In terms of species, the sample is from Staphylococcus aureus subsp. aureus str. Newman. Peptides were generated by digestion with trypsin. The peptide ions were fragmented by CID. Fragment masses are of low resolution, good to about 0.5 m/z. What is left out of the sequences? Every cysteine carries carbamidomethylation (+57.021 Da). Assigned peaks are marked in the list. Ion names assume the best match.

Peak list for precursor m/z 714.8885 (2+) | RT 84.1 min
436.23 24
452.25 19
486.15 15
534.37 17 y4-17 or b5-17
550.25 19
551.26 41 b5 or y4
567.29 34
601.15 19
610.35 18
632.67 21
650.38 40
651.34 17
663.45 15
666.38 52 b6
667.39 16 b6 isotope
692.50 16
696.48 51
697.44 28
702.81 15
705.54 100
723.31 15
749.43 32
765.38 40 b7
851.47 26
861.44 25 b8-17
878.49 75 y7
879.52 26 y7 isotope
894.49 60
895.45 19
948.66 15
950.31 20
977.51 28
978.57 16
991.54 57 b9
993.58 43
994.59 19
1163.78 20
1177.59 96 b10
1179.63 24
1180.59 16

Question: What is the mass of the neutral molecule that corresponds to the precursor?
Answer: Evaluating 2 × (m/z − 1.00728) gives 1427.762 Da.

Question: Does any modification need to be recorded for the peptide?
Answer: Yes, the following: a heavy SILAC label on K11.

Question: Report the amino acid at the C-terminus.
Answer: Proline, written P.

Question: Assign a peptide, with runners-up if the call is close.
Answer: NIEGHDVLLWK[Label:13C(6)15N(2)]P
Confidence: 99%

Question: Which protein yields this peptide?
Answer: Uncharacterized N-acetyltransferase SAV1176 (SAV1176, Q931T2), residues 135 to 146.